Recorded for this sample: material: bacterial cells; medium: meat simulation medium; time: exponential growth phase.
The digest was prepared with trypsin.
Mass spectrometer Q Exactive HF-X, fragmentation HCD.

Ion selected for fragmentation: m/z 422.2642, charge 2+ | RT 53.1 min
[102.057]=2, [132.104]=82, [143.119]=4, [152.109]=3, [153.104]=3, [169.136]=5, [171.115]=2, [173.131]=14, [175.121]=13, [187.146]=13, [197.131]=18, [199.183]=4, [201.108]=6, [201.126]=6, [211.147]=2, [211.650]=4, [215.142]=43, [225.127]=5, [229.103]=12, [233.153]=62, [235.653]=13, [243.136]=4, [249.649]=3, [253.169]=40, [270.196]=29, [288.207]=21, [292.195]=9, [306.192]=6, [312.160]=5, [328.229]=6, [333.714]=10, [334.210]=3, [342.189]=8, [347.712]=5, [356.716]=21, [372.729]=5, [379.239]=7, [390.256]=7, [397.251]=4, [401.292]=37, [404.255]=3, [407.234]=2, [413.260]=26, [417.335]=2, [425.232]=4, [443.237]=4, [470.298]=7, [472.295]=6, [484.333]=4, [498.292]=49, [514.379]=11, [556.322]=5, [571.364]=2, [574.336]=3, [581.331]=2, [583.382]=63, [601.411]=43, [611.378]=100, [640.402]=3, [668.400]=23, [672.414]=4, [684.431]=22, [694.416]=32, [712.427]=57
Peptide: LRPMLTL (fairly confident, 85%)
Mods: none; Formula: C38H70N10O9S; Calculated monoisotopic mass: 842.5048 Da; Error: +10.7 ppm; Explained intensity: 67%; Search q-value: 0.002; Observed mass: 842.514 Da
Ion assignments:
ion	m/z
b5	611.38
y1	132.10
a5	583.38
y2	233.15
b6	712.43
b4	498.29
y2-H2O	215.14
b2-NH3	253.17
b6-H2O	694.42
b2	270.20
precursor-H2O^2	413.26
a6	684.43
b6^2	356.72
PM internal	229.10
PML internal	342.19
a4	470.30
PM-CO internal	201.11
b5^2	306.19
y3-H2O	328.23
b6-H2O^2	347.71
y5-H2O	556.32
PMLT internal	443.24
b4^2	249.65
y5	574.34